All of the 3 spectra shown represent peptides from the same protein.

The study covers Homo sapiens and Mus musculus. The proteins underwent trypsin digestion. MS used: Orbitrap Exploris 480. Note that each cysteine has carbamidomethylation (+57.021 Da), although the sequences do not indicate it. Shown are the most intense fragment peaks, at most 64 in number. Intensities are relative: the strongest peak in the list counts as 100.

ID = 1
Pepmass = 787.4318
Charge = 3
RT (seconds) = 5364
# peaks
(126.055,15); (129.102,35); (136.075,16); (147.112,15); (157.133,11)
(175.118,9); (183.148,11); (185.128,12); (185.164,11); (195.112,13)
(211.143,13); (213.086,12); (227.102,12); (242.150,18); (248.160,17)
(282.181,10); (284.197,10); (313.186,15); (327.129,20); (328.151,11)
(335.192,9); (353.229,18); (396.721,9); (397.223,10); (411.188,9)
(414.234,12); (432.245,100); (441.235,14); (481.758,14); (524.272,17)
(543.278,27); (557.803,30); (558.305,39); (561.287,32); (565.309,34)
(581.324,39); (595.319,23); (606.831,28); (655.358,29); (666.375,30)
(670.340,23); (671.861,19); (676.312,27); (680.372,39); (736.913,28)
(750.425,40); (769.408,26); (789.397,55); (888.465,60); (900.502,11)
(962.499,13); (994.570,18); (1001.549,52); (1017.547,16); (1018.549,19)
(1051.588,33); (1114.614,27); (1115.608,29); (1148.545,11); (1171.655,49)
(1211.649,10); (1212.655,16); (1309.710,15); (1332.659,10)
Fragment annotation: y1 +K (147.112), y2 +T (248.160), y3 +S (335.192), y4 +P (432.245), y5 +E (561.287), y6 +D (676.312), y7 +L (789.397), y8 +V (888.465), y9 +L (1001.549), y11 +GL (1171.655), b3 +VPR (353.229), b5 +PD (565.309), b7 +GK (750.425), b9 +PD (962.499), b9 2+ (481.758), b11 2+ +NL (595.319), b13 2+ +GL (680.372), b14 2+ +L (736.913), b17 2+ +VLD (900.502), y1-H2O (129.102), y4-H2O (414.234), y5-H2O (543.278), b13-NH3 2+ (671.861), internal PD (213.086), internal EP (227.102), internal LGL (284.197), internal PDN (327.129)
Candidate: VPRPDGKPDNLGLLVLDEPSTK
Match confidence: 0.99
Close rivals: n/a

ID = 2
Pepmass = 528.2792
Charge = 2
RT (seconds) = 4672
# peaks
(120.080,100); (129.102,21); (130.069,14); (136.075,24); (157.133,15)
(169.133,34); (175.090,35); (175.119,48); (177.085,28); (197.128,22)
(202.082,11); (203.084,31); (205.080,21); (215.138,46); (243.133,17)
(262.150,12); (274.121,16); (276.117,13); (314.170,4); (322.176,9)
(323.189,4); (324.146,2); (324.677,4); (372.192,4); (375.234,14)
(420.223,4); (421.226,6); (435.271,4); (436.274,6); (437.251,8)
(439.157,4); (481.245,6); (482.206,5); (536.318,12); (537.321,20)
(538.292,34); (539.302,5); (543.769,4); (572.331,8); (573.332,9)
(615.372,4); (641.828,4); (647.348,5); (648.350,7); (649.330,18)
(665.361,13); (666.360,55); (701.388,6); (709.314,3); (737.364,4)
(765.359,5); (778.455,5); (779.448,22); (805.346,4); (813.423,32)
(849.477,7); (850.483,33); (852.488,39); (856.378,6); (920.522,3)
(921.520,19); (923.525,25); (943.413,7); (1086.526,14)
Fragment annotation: y1 +R (175.119), y2 +S (262.150), y3 +I (375.234), y4 +Y (538.292), y5 +Q (666.360), y6 +F (813.423), b2 +EL (243.133), y5-H2O (648.350), y5-NH3 (649.330), y5-H2O 2+ (324.677), b3-H2O (372.192), a2 (215.138), immonium F (120.080), immonium Y (136.075)
Candidate: ELFQYISR
Match confidence: 0.99
Close rivals: n/a

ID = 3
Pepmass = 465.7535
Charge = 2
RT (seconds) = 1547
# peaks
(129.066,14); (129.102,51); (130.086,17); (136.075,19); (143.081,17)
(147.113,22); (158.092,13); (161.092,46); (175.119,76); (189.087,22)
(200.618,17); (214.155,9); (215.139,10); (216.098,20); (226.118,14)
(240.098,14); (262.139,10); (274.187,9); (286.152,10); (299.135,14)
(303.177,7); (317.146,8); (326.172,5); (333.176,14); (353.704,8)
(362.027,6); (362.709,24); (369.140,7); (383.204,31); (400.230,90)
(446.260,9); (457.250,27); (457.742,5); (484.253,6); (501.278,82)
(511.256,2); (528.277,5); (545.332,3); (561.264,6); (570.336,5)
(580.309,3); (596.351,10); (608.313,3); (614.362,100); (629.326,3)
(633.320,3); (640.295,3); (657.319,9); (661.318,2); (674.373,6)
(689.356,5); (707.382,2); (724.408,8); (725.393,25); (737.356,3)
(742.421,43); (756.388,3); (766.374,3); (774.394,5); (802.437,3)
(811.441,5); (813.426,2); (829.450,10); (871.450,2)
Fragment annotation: y1 +R (175.119), y2 +Q (303.177), y3 +P (400.230), y4 +T (501.278), y5 +L (614.362), y6 +Q (742.421), y7 +S (829.450), b2 +TS (189.087), b3 +Q (317.146), b7 (756.388), y1-NH3 (158.092), y2-NH3 (286.152), y3-NH3 (383.204), y4-NH3 (484.253), y5-H2O (596.351), y6-H2O (724.408), y6-NH3 (725.393), y6-H2O 2+ (362.709), y7-H2O (811.441), b3-H2O (299.135), a2 (161.092), internal LT (215.139), internal SQ (216.098), internal PQ (226.118)
Candidate: TSQLTPQR
Match confidence: 0.99
Close rivals: n/a

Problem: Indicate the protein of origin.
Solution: Intraflagellar transport protein 46 homolog (IFT46, Q9NQC8, Homo sapiens).

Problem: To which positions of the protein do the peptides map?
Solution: TSQLTPQR (20-27), ELFQYISR (80-87), VPRPDGKPDNLGLLVLDEPSTK (119-140).

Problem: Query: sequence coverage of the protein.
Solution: Residues covered: 38; residues in the protein: 304; coverage: 12%.